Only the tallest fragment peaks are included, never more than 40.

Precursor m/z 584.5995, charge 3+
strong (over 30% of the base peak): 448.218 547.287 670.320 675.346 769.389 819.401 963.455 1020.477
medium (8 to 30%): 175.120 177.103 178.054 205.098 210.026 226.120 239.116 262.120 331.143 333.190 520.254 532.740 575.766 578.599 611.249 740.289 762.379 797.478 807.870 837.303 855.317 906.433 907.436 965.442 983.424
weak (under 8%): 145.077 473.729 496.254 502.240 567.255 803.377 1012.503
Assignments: 175.120 [y1 +R], 496.254 [y4 +SSF], 670.320 [y6 +SS], 769.389 [y7 +V], 1012.503 [y9 +DK], 807.870 [y14++], 239.116 [b2 +HT], 611.249 [b5 +ENE], 740.289 [b6 +E], 855.317 [b7 +D], 837.303 [b7-H2O], 532.740 [b9-H2O++], 578.599 [precursor-H2O+++]
Ranking:
- HTENEEDKVSSSSFR	very high, 99%
Monoisotopic mass: 1750.7758 Da | Precursor mass error: +0.5 ppm | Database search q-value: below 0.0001 | Protein match: Bifunctional coenzyme A synthase (COASY, Q13057) | Protein positions: 323-337 | Taxon: Homo sapiens | Order not fixed by the main ion series: E3-E5, S12-F14

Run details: Sampled organism(s): Homo sapiens. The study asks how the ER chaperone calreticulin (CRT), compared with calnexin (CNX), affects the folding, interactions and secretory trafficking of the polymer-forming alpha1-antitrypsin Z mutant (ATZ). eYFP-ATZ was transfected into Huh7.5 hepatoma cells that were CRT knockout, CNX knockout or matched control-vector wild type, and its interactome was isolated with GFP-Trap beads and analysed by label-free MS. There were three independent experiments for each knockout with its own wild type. Recorded for this sample: strain: Huh7.5; material: hepatoma cells; treatment: transfected with eYFP-ATZ; extract: GFP-Trap pull-down of eYFP-ATZ. Digested with trypsin. Note that fragmentation was by HCD.